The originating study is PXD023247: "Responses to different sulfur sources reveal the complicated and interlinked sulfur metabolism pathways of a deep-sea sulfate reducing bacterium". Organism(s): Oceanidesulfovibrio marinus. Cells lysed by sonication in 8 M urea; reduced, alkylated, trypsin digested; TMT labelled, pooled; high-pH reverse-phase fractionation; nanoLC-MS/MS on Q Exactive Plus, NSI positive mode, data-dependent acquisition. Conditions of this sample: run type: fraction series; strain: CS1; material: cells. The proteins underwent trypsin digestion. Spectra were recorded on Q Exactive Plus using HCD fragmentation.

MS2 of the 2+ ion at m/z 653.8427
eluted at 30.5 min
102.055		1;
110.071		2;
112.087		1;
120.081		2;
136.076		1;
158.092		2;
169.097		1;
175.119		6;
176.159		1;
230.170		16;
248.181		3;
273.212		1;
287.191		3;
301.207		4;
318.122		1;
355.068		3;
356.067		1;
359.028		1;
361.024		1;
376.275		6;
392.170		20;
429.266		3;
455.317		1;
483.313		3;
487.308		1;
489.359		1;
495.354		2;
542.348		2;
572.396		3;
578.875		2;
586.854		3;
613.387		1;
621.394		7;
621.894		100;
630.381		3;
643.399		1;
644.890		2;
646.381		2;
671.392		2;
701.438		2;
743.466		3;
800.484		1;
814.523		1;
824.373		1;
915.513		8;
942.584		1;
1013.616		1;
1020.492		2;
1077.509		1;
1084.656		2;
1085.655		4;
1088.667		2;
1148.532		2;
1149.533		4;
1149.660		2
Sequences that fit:
1. [TMT6plex]-GPVFLGDGC[Carbamidomethyl]R (0.99)
Chemical formula: C54[13C]4H92N15[15N]O16S | Calculated monoisotopic mass: 1305.6702 Da | Mass error: +0.5 ppm | Bond coverage: 7 of 9 | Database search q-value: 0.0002 | Observed mass: 1305.671 Da | Order not fixed by the main ion series: P2-V3, G8-C9
Fragment assignments: 112.087 (immonium R-NH3), 120.081 (immonium F), 158.092 (y1-NH3), 175.119 (y1), 230.170 (whole tag), 287.191 (b1), 318.122 (y2-NH3), 392.170 (y3), 455.317 (a3), 483.313 (b3), 630.381 (b4), 743.466 (b5), 800.484 (b6), 824.373 (y7), 915.513 (b7), 1020.492 (y9)